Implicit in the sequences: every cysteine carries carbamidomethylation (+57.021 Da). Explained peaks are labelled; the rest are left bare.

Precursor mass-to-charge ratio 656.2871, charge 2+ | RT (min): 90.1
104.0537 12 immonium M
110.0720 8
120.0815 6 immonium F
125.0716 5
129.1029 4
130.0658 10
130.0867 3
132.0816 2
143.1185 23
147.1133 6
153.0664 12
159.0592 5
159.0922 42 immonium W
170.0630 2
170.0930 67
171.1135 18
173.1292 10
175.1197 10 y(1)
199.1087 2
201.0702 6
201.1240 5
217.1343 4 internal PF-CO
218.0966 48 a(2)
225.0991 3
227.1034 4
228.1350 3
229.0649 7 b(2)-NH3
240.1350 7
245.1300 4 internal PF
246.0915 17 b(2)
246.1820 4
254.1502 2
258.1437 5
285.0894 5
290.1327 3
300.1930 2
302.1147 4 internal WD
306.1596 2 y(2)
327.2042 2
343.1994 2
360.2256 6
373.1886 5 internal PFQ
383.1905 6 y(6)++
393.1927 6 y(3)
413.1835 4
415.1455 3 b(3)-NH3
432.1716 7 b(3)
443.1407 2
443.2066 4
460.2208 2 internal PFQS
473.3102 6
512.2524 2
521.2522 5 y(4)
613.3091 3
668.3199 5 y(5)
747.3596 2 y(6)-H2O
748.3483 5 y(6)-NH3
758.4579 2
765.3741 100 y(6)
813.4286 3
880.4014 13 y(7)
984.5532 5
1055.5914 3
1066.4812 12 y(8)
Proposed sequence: NMWDPFQSMR
Posterior probability: 99%
Other possibilities: none found
Mods: none
Elemental formula: C57H82N16O16S2
Calculated mass: 1310.5536 Da
Error: +4.6 ppm
Backbone bonds with an ion: 8 of 9
Source protein: Small soluble cyt c (naxL, Q1Q7P4)
Position in protein: 34-43
Taxon: Kuenenia stuttgartiensis
Measured neutral mass: 1310.560 Da
Likely interfering peptide: VASIVASHFAPEWVLNVK/3 at m/z 656.37, with 147.1133 = y(1), 171.1135 = b(2), 246.1820 = y(2), 258.1437 = b(3), 360.2256 = y(3), 473.3102 = y(4), 758.4579 = y(6), 984.5532 = y(8), 1055.5914 = y(9)

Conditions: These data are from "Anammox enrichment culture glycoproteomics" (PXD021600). Species listed for the study: Candidatus Kuenenia stuttgartensis and Candidatus Brocadia sapporoensis. The sample: material: enrichment culture biomass. For digestion, trypsin was used. Measured on Q Exactive (HCD).